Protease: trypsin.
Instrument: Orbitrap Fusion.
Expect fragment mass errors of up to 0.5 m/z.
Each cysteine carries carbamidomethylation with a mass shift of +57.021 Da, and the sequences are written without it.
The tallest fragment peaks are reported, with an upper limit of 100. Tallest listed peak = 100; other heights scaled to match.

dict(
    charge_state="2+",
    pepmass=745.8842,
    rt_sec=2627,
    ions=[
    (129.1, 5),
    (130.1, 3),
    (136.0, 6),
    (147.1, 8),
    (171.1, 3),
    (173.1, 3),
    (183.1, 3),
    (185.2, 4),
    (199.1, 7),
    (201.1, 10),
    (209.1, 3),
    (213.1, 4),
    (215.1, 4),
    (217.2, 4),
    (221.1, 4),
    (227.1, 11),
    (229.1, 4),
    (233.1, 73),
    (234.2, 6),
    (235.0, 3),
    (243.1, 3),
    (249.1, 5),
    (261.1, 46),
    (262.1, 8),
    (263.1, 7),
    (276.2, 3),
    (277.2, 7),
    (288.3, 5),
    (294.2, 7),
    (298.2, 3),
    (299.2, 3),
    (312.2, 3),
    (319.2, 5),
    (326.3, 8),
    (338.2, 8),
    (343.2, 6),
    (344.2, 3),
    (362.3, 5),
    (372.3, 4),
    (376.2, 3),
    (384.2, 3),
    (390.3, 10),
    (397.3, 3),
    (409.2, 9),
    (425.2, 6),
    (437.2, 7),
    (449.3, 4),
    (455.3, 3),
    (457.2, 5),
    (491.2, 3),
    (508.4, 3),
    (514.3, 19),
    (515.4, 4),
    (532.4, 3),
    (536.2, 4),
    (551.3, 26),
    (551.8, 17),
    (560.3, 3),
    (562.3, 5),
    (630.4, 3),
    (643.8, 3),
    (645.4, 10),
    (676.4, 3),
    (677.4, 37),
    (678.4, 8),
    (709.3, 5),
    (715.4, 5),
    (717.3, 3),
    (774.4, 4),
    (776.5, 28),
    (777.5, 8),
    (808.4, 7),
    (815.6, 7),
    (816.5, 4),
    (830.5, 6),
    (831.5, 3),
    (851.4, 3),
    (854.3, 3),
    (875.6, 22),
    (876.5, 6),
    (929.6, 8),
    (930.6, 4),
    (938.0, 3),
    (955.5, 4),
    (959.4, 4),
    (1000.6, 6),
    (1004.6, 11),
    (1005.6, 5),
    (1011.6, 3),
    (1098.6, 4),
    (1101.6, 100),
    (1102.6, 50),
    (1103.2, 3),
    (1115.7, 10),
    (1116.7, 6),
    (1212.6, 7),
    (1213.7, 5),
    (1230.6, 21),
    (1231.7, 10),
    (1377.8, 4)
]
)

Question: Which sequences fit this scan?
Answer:
- LFEPEVVYGYFK, probability 99%

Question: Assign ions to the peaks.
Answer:
mz,ion
1101.6,y9
233.1,a2
1102.6,y9 isotope
261.1,b2
677.4,y5
776.5,y6
551.3,y9++
875.6,y7
1230.6,y10
514.3,y4
1004.6,y8
390.3,b3
1231.7,y10 isotope
678.4,y5 isotope
777.5,y6 isotope
147.1,y1
277.2,y2-NH3
1212.6,y10-H2O
294.2,y2
876.5,y7 isotope
136.0,immonium Y
715.4,b6
362.3,a3
129.1,y1-H2O
1005.6,y8 isotope
457.2,y3
515.4,y4 isotope
1377.8,y11
372.3,b3-H2O
276.2,y2-H2O

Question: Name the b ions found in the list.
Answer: b2, b3 and b6.

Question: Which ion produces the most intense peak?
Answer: m/z 1101.6 represents y9, namely the last 9 residues (PEVVYGYFK), charge 1+.

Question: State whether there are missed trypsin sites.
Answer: No, none.